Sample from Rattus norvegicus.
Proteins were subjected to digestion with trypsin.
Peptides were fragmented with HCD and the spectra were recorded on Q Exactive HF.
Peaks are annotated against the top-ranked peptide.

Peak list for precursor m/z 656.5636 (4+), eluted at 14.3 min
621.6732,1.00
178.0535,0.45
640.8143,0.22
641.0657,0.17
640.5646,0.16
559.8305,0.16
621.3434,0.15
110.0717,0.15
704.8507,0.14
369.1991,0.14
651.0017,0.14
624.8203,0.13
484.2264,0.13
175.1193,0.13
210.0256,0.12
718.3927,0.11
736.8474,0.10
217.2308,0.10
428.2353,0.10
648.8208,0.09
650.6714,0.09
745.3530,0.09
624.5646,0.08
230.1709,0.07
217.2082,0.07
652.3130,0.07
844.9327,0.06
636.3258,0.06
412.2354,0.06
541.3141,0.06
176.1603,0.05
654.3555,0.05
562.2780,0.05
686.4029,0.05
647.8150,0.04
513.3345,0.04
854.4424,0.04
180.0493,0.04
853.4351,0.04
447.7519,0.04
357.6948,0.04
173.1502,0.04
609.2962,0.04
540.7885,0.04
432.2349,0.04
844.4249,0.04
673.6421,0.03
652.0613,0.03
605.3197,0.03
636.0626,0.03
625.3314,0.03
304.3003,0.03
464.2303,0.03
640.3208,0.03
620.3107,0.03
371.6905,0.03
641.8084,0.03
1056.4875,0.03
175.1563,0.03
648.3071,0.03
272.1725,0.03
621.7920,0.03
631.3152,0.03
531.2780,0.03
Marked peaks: y1 +R (175.1193) | y10^2+ (736.8474) | y15^3+ (673.6421) | b3 +[+229.1629]-LM[+15.9949]D (605.3197) | b4^2+ +H (371.6905) | b6^2+ +GQ (464.2303) | y5-CH4SO (609.2962) | y10-CH4SO^2+ (704.8507) | b3-CH4SO (541.3141) | p-CH4SO^4+ (640.5646) | p-H2O^4+ (652.0613) | immonium H (110.0717) | intact tag (230.1709) | p-CH4SO^4+ iso1 (640.8143) | p-CH4SO^4+ iso2 (641.0657) | p-H2O^4+ iso1 (652.3130)
Top candidate: [+229.1629]-LM[+15.9949]DHGQSHPDDK[+229.1629]DM[+15.9949]YSTR (strong, 90%)
PTMs: a TMT 6/10/11-plex tag on the N-terminus, oxidation on M2, a TMT 6/10/11-plex tag on K12 and oxidation on M14
Precursor error: +1.7 ppm
Explained intensity: 25%
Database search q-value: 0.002
Observed mass: 2622.225 Da
Order not fixed by the main ion series: L1-D3, G5-Q6, S7-H8, P9-T17